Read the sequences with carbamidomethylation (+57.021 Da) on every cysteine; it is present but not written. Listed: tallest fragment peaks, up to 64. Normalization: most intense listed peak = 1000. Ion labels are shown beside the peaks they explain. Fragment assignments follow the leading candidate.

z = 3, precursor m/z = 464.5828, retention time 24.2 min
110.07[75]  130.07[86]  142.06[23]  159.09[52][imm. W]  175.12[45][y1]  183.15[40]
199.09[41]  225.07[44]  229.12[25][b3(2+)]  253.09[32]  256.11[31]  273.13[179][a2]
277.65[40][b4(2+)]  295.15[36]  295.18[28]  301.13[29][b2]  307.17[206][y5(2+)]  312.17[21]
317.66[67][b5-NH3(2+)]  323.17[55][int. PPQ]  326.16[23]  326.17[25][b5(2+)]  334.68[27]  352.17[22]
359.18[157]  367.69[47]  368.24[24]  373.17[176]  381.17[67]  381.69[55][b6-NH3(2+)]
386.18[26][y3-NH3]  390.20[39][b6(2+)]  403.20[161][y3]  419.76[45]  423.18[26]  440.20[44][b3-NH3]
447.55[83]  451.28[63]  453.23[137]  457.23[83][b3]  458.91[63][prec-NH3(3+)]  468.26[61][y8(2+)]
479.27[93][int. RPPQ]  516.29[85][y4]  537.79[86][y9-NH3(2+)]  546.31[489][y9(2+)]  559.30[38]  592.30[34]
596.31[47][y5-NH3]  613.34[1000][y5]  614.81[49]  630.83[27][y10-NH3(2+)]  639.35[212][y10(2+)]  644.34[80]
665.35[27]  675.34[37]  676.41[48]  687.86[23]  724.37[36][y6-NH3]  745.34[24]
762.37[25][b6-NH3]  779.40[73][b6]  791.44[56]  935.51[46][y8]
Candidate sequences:
#1 NWRPPQPINNR 99%
PTMs: none | Chemical formula: C61H94N22O16 | Error: +3.4 ppm | Intensity explained: 66% | Bond coverage: 9 of 10 | From protein: Carbonic anhydrase 3 (CA3, P07451) | Residues: 243-253 | Organism: Homo sapiens | Measured neutral mass: 1390.727 Da

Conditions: Species: Homo sapiens. Sample details: clinical group: histologically normal; time: adult; material: esophagus; extract: basic reversed-phase peptide fractionation; method: basic reversed-phase fractionation, LTQ Orbitrap Velos; fraction: 09. MS/MS fragmentation: HCD.